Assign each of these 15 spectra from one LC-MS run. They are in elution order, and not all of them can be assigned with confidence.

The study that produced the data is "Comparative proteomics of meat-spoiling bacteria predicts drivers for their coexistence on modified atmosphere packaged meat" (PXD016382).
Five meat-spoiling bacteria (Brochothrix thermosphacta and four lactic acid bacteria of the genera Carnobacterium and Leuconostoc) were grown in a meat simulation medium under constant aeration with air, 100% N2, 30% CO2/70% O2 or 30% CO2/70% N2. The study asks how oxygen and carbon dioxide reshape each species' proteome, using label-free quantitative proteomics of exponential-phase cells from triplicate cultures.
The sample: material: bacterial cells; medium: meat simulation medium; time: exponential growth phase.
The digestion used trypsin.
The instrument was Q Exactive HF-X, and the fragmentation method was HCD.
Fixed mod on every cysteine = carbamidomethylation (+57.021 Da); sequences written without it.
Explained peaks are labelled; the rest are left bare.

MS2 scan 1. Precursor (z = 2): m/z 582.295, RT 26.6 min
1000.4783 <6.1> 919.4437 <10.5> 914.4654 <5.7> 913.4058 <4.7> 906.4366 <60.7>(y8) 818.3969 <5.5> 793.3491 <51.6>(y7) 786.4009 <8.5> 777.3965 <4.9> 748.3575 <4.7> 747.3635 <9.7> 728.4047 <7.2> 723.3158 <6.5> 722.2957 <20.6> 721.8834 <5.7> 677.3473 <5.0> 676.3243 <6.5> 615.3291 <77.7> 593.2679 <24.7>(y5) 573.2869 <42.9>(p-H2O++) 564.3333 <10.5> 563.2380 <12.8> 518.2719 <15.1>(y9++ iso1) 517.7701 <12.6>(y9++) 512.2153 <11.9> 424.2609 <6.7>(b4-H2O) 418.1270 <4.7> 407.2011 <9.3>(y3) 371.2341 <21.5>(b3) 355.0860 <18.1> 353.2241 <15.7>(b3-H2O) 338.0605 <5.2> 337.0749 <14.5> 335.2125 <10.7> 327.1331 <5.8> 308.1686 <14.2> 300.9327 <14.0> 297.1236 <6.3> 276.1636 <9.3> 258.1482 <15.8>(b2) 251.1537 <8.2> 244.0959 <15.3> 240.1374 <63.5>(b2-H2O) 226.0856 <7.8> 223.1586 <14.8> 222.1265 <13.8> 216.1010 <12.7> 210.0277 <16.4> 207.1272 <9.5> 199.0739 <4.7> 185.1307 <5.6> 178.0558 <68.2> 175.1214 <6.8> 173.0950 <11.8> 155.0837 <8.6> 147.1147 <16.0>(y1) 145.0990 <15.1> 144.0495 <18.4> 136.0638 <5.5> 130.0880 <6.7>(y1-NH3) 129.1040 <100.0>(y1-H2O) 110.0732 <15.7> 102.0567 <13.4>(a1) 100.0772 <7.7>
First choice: EKLAEGEMEK
Confidence: very strong, 99%
Runners-up: none

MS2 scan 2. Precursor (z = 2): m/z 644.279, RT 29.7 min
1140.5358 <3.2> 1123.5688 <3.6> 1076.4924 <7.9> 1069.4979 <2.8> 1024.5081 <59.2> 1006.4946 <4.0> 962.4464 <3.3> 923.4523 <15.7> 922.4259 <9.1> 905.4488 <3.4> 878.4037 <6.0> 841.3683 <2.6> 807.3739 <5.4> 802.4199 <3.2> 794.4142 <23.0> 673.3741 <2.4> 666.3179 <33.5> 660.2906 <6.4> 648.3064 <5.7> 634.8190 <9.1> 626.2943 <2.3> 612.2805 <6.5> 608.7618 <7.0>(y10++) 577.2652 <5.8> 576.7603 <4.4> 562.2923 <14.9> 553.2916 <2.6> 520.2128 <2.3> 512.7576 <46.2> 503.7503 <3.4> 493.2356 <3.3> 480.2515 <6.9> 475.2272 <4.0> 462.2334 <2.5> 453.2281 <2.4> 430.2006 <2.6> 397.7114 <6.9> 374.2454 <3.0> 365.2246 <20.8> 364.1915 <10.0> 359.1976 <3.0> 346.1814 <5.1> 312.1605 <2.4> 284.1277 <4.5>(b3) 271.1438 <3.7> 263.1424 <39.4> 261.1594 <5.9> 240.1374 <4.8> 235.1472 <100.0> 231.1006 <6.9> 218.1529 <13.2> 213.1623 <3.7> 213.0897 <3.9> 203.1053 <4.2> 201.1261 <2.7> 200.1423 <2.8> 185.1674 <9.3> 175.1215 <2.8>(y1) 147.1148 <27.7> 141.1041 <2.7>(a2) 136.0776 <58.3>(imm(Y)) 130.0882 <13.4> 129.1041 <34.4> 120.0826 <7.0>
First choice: APDVM[+15.9949]M[+15.9949]SAYDR
Confidence: strong, 90%
Runners-up: none

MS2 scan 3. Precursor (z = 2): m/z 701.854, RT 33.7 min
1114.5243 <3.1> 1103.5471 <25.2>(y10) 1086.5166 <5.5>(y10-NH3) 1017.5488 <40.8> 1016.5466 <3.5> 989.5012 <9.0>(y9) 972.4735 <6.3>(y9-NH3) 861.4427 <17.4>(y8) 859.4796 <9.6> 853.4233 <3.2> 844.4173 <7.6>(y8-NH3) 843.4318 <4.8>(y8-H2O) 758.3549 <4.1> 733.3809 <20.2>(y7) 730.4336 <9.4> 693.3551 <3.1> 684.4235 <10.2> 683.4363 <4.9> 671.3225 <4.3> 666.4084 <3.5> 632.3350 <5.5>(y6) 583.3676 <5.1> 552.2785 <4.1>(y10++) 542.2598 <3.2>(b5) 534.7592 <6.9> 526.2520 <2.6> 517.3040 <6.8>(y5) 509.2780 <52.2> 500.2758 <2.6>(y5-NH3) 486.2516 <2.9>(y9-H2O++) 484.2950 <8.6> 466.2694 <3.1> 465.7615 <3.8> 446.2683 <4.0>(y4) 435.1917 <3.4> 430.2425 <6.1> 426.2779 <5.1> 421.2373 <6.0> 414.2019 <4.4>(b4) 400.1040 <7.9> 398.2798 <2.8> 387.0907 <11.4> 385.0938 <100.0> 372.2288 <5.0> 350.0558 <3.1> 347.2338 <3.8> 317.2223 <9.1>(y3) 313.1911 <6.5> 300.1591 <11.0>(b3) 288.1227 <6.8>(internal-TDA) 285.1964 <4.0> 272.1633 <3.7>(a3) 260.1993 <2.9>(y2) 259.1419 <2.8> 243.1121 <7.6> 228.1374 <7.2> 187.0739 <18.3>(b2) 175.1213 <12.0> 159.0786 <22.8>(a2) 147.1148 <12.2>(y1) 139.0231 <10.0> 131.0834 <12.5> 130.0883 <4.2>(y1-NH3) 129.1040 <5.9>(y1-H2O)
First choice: DAINQQTDAEGLK
Confidence: very strong, 99%
Runners-up: none

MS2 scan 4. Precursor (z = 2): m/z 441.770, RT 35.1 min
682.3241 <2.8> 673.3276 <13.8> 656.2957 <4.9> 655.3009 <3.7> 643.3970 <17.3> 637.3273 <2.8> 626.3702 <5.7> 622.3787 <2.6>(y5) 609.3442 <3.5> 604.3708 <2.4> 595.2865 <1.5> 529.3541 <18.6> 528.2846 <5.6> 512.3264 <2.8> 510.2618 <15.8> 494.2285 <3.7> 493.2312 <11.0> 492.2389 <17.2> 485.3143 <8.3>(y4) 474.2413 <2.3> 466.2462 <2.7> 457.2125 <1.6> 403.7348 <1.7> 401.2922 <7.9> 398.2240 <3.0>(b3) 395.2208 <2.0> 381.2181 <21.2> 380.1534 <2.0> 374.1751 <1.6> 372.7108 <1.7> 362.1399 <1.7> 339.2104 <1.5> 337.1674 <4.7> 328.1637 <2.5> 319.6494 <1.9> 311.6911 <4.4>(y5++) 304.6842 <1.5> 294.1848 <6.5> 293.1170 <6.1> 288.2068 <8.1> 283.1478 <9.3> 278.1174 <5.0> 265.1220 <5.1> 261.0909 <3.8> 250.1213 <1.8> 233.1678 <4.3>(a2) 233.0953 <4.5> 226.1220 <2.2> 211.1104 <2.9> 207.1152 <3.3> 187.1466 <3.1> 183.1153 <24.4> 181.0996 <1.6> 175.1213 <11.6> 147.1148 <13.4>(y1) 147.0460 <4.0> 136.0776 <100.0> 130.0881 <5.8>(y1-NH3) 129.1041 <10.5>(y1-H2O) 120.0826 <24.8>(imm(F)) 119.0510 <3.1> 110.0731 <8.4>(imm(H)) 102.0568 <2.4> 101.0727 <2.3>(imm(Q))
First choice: FLHPQLK
Confidence: moderate, 80%
Runners-up: none

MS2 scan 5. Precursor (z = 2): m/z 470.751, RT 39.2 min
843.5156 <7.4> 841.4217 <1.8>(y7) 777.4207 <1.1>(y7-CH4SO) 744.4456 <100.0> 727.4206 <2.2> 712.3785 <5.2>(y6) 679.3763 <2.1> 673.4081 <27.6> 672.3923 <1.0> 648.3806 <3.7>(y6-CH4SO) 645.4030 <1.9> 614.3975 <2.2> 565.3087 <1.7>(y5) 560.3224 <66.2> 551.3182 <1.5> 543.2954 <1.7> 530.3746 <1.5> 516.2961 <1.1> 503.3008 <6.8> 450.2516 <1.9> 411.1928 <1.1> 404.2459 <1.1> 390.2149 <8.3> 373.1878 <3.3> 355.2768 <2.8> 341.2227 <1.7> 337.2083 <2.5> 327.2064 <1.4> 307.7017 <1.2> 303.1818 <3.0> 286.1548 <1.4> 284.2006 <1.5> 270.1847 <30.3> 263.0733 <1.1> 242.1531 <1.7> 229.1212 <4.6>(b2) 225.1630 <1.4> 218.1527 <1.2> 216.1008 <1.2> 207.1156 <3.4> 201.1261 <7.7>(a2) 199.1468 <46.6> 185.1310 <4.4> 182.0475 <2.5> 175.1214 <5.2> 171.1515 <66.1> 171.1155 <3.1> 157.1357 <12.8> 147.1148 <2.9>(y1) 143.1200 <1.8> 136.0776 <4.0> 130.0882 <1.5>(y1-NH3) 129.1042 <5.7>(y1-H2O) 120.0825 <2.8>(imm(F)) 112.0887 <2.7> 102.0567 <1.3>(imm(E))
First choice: VEFAM[+15.9949]TVK
Confidence: strong, 90%
Runners-up: none

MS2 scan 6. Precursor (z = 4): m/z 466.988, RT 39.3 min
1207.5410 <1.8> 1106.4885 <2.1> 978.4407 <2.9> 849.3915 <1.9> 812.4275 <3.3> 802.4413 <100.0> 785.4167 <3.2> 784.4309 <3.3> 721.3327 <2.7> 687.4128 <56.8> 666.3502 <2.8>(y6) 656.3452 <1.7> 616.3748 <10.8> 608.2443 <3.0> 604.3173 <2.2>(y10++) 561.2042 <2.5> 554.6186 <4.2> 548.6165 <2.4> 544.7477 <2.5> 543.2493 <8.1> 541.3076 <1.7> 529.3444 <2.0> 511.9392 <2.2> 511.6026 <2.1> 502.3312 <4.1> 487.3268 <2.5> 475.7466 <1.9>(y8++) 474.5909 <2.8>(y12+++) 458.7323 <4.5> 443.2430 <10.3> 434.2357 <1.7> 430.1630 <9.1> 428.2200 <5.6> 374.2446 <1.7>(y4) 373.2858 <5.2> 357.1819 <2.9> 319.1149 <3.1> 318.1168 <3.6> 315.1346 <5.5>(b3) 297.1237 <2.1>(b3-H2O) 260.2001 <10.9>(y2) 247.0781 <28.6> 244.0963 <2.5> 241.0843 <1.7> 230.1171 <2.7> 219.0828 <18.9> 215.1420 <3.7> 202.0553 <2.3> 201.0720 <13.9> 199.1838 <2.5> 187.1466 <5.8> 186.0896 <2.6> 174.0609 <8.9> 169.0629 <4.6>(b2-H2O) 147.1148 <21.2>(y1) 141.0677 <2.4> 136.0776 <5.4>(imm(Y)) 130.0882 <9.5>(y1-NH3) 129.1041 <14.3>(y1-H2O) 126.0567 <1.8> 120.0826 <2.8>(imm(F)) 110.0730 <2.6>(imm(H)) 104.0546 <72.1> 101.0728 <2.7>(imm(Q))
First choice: EGQETLKEFHYEGGIK
Confidence: strong, 90%
Runners-up: none
Probable co-eluting peptide: MDANEIIK [z=2] - b2 (247.08), b3 (318.12), y3 (373.29), y4 (502.33), b5 (561.20), y5 (616.37), y6 (687.41), y7 (802.44)

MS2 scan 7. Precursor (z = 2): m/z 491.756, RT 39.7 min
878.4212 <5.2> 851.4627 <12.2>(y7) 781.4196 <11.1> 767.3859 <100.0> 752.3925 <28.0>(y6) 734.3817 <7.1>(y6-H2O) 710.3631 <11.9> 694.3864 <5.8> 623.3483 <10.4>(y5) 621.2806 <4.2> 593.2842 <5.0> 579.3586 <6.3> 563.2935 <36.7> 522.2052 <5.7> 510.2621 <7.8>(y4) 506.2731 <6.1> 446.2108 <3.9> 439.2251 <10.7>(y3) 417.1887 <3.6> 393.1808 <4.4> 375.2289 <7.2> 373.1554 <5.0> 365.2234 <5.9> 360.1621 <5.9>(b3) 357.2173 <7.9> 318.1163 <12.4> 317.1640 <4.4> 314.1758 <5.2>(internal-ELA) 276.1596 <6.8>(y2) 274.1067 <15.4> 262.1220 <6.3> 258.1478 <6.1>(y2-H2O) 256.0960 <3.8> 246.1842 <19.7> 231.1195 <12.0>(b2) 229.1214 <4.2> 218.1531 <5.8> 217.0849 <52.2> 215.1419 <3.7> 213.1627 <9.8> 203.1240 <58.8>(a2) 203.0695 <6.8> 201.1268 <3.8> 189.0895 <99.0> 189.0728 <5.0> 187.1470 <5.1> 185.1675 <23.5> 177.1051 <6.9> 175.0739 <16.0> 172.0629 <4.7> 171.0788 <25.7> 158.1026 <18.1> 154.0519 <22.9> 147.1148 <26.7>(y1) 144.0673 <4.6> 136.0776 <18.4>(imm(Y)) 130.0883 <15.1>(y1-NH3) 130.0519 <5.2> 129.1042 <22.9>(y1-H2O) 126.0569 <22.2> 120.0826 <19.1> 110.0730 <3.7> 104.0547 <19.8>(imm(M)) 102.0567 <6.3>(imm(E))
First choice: MVELAYEK
Confidence: very strong, 99%
Runners-up: none
Probable co-eluting peptide: SEGFGMEVK [z=2] - b2 (217.08), y2 (246.18), b3 (274.11), y3 (375.23), y4 (506.27), y5 (563.29), y6 (710.36), y7 (767.39)

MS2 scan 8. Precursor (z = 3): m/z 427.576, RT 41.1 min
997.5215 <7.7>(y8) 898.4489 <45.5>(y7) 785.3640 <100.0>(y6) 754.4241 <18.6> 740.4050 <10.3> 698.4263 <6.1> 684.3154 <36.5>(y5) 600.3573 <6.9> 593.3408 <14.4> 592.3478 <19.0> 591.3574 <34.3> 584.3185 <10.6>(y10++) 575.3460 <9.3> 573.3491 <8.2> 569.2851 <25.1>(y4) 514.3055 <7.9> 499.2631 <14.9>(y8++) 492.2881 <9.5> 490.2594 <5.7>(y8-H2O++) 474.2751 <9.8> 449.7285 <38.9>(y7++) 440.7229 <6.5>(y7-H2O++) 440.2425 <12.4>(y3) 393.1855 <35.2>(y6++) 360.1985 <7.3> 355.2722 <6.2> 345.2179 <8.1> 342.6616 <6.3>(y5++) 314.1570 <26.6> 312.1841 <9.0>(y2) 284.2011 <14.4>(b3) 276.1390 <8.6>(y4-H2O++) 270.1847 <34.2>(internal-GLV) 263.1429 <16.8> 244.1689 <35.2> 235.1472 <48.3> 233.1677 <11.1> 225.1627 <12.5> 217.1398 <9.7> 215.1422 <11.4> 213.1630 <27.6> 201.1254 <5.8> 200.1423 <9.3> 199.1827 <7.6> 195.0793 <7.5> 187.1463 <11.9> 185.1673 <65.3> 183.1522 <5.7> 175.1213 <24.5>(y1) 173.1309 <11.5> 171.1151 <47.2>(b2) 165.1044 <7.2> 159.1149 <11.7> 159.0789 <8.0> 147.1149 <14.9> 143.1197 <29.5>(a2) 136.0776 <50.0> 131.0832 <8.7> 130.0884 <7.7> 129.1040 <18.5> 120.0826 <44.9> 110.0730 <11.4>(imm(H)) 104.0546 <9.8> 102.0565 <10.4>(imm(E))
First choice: LGLVITDEQHR
Confidence: very strong, 99%
Runners-up: none
Probable co-eluting peptide: VYVFTPK [z=2] - y1 (147.11), y2 (244.17), b2 (263.14), y3 (345.22), y4 (492.29), y5 (591.36), y6 (754.42)

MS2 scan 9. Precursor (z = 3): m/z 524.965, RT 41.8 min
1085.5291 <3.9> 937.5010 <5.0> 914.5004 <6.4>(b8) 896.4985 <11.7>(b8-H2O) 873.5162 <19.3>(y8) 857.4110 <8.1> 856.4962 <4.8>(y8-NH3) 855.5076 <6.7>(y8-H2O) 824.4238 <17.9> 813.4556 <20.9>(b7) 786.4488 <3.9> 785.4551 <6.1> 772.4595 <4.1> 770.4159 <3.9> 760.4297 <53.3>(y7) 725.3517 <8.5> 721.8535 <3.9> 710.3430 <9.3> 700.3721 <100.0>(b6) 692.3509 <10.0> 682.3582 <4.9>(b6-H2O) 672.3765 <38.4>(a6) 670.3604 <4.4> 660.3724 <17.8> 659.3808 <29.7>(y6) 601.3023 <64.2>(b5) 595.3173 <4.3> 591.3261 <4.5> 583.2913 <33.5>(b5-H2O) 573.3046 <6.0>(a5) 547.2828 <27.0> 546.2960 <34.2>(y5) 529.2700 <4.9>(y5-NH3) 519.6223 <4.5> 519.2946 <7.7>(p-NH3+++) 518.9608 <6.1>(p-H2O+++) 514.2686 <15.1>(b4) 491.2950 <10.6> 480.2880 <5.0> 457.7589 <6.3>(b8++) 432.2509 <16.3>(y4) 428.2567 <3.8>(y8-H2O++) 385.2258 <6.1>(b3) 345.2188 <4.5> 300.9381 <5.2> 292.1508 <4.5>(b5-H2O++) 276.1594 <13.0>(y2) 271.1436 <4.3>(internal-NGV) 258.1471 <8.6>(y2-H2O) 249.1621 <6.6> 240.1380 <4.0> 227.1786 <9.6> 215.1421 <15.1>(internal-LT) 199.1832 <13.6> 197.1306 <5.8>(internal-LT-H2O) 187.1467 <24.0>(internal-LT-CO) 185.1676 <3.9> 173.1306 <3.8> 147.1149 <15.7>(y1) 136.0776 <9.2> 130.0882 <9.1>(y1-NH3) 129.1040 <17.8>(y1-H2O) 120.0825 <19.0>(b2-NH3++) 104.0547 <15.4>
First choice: RVEESVLTINGVEK
Confidence: very strong, 99%
Runners-up: none

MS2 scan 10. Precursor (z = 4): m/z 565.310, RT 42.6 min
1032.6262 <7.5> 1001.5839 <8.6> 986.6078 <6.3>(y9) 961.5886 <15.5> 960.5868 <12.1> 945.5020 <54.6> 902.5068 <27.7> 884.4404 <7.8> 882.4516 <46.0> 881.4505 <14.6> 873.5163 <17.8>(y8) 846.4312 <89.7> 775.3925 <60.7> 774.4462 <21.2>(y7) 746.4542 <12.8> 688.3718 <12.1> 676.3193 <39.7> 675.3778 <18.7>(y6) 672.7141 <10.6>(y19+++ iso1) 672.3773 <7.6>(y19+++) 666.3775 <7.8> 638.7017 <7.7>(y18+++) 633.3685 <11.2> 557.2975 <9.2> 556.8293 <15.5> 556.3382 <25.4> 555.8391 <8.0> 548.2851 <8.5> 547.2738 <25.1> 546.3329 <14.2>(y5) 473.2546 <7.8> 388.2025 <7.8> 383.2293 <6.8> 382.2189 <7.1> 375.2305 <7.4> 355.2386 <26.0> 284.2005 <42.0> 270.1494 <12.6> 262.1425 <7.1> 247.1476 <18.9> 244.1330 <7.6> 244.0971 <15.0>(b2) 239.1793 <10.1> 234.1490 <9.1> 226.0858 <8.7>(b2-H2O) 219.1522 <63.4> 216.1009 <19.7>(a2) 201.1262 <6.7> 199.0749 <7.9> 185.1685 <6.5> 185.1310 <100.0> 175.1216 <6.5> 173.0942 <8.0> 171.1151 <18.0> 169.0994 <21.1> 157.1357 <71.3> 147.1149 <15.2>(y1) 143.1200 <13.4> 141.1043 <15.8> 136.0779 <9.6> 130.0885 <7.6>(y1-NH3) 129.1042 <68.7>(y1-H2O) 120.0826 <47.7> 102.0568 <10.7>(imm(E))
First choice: NETAAIKEDGDKIVVESALQK
Confidence: strong, 90%
Runners-up: none
Probable co-eluting peptide: ALVAVEGDIDK [z=2] - b2 (185.13), y2 (262.14), b3 (284.20), b4 (355.24), y3 (375.23), y7 (775.39), y8 (846.43), y9 (945.50)

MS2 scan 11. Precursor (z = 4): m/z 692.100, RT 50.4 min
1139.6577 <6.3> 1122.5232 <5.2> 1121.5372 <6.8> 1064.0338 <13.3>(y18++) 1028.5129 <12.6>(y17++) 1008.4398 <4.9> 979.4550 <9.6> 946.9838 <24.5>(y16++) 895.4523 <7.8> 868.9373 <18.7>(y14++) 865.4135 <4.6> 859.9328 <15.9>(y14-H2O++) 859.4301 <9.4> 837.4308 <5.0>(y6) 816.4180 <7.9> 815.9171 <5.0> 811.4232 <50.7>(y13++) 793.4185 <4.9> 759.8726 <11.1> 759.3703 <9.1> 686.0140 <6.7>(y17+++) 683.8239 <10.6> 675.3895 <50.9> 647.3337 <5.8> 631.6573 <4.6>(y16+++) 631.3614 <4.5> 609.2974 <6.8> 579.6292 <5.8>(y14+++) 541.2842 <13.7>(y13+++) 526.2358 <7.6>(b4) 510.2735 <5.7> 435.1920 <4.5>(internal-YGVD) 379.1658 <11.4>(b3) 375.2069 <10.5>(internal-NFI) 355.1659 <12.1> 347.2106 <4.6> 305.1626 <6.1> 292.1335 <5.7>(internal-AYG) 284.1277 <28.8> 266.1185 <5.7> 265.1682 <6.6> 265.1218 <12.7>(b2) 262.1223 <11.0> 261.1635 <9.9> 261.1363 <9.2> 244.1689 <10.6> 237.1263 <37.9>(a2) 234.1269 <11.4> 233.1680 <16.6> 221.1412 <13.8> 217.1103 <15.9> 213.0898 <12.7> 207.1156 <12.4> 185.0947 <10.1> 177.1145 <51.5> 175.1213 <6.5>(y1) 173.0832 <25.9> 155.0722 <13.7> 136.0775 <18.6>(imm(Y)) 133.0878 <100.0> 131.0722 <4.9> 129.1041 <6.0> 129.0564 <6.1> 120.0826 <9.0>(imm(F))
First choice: TYNFIAYGVDPTTEKIDYDEVRR
Confidence: strong, 90%
Runners-up: none

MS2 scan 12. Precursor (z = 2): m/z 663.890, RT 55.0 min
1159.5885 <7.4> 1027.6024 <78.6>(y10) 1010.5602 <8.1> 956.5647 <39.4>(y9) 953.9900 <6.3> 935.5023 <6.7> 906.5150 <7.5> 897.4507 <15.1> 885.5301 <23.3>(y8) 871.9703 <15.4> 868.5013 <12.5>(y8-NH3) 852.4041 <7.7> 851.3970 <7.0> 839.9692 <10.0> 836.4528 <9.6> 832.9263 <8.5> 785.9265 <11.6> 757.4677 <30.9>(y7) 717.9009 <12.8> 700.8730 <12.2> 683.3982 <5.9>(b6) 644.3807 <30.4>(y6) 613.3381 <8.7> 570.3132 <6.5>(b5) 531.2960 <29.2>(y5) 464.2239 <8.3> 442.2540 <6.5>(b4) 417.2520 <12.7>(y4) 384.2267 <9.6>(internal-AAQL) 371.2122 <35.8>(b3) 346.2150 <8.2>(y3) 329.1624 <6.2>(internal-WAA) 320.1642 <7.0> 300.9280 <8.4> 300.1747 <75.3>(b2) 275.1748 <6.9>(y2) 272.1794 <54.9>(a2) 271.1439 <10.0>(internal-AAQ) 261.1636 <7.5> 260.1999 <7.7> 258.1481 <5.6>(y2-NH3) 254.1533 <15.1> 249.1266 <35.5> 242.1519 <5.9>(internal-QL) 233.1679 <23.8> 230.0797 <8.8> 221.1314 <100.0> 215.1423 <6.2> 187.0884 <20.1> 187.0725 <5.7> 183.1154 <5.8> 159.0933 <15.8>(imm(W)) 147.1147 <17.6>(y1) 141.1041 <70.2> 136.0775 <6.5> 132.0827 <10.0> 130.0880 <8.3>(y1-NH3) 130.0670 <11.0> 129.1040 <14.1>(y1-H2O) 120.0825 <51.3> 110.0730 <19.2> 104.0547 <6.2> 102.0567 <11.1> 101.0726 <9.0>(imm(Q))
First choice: LWAAQLINAAQK
Confidence: very strong, 99%
Runners-up: none

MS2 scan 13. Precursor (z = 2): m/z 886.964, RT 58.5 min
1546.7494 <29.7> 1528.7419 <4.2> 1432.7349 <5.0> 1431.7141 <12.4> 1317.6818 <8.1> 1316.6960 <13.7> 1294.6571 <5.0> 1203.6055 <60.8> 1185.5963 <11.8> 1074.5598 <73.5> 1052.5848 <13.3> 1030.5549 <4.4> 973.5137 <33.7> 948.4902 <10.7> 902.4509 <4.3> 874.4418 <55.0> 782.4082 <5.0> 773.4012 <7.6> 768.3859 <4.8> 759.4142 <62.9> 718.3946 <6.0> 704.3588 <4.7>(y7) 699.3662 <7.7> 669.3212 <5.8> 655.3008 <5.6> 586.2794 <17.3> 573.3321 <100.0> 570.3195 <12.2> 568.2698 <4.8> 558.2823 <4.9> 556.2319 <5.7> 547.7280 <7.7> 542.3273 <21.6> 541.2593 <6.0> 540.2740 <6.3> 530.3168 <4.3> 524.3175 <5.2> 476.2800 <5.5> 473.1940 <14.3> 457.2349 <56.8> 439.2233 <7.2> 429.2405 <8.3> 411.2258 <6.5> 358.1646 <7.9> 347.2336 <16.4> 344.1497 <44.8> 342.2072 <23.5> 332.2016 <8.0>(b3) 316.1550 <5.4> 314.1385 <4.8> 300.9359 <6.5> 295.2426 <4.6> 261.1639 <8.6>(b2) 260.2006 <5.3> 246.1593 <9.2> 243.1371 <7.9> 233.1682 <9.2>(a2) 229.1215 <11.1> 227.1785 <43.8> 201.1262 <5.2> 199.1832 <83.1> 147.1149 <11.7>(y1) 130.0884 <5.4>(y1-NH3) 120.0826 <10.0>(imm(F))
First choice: FIAFTFQDVSGQIDGK
Confidence: strong, 85%
Runners-up: none

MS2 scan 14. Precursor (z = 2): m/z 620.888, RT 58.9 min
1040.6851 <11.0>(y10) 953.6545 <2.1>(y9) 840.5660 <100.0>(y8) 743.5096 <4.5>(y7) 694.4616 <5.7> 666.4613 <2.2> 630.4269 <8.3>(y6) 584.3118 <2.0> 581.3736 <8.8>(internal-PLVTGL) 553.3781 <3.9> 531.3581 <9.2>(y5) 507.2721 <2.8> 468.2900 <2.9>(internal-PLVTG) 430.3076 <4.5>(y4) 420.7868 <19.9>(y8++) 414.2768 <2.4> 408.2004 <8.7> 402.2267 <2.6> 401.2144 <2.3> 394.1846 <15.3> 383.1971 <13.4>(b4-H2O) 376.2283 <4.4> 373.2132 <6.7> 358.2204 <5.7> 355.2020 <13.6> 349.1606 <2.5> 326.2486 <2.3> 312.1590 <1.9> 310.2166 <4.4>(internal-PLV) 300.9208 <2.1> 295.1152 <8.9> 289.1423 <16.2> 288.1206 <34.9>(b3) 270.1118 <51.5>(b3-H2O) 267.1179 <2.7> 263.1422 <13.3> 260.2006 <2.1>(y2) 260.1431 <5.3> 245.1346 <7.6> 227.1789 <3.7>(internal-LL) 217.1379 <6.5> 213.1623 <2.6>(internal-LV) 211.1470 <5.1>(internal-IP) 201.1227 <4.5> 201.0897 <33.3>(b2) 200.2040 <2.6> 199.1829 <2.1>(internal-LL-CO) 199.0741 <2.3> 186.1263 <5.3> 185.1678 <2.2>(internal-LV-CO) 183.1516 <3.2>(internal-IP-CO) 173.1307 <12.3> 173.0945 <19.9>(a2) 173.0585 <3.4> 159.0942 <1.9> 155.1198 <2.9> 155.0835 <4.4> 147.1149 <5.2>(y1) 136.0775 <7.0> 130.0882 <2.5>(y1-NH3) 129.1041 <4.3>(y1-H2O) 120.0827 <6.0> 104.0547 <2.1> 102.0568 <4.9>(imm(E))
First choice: AESIPLVTGLLK
Confidence: very strong, 99%
Runners-up: none

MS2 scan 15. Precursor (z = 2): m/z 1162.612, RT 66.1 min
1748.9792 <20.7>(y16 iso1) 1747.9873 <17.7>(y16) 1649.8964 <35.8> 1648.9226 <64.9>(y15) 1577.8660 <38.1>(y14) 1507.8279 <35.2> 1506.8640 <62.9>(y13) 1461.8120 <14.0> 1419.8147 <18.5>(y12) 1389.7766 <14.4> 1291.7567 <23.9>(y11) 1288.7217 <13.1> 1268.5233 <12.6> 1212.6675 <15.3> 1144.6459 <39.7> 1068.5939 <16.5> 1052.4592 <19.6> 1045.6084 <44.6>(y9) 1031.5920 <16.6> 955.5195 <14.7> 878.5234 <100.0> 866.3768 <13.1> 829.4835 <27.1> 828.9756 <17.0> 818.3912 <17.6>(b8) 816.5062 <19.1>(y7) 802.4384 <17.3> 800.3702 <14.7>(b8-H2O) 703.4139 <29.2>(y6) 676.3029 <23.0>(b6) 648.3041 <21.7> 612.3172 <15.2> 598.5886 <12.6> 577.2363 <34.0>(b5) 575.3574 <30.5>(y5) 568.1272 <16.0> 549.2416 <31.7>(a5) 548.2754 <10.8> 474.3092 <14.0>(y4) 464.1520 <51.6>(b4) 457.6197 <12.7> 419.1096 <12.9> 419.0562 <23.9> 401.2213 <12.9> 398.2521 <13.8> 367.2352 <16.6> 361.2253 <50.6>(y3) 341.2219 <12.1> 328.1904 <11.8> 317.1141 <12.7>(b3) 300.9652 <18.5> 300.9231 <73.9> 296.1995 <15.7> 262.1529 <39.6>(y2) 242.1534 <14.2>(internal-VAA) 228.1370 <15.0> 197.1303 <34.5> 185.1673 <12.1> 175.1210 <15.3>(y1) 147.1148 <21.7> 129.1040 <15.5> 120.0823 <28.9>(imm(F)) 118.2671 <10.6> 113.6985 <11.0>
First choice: SNDM[+15.9949]IVAASQFVTQLQTIVSR
Confidence: very strong, 99%
Runners-up: none